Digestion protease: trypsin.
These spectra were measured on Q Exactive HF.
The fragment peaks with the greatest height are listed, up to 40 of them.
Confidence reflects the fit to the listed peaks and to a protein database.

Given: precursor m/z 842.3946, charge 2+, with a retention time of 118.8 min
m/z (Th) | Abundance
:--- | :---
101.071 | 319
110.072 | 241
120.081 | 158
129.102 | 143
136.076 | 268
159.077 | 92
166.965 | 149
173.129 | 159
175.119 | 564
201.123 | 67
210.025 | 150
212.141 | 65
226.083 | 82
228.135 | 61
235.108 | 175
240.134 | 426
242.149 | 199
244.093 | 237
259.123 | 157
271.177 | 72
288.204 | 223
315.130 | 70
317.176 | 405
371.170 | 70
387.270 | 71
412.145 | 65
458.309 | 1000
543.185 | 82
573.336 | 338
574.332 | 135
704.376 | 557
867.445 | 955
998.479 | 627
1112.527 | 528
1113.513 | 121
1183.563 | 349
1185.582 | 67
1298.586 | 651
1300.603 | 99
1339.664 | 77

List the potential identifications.
1) GSIQDANMYMDAVLR | 0.99

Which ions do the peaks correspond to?
101.071 [immonium Q]; 136.076 [immonium Y]; 173.129 [internal SI-CO]; 175.119 [y1]; 201.123 [internal SI]; 240.134 [b3-H2O]; 242.149 [internal IQ]; 244.093 [internal QD]; 271.177 [y2-NH3]; 288.204 [y2]; 315.130 [internal QDA]; 387.270 [y3]; 458.309 [y4]; 573.336 [y5]; 704.376 [y6]; 867.445 [y7]; 998.479 [y8]; 1112.527 [y9]; 1183.563 [y10]; 1298.586 [y11]

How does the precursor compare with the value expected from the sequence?
The mass error is -0.6 ppm, as the calculated m/z is 842.3951.

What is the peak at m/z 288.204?
m/z: 288.204 | Ion: y2 | Description: the last 2 residues (LR), charge 1+

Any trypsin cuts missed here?
Missed cleavages: none.

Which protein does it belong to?
Putative sulfotransferase (A0A4D5RVG6), residues 19 to 33; the same sequence is also encoded elsewhere (other genes: 1).